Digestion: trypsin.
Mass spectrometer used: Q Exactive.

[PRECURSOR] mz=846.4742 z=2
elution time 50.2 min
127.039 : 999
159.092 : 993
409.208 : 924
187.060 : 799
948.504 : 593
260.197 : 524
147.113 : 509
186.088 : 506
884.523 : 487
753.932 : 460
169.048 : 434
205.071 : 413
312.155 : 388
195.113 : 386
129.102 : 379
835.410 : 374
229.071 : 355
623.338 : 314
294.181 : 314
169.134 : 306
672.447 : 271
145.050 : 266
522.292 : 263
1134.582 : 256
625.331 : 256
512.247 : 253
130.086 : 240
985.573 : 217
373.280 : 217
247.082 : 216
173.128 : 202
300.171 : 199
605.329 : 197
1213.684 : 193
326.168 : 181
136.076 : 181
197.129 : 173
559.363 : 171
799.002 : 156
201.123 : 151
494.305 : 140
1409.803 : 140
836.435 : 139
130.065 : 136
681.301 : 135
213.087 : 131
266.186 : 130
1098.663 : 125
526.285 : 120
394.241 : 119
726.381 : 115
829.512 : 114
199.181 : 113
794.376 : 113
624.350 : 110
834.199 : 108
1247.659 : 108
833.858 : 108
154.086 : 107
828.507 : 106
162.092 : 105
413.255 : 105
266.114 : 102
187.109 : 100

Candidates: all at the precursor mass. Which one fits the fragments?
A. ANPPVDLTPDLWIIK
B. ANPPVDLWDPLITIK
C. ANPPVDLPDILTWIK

ANPPVDLTPDLWIIK, labeled A.

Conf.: 99%
Fragment assignments: y1 +K 147.113, y2 +I 260.197, y3 +I 373.280, y4 +W 559.363, y5 +L 672.447, y7 +PD 884.523, y8 +T 985.573, y9 +L 1098.663, y10 +D 1213.684, y12 +PV 1409.803, y13++ +P 753.932, b2 +AN 186.088, y1-H2O 129.102, y1-NH3 130.086, b3-NH3 266.114, internal-PPV 294.181, internal-PVD 312.155, internal-PPVD 409.208, internal-LWI 413.255, internal-PDLW 512.247, internal-PPVDL 522.292, internal-PVDLT 526.285, internal-PPVDLT 623.338, internal-PDLWI 625.331, immonium W 159.092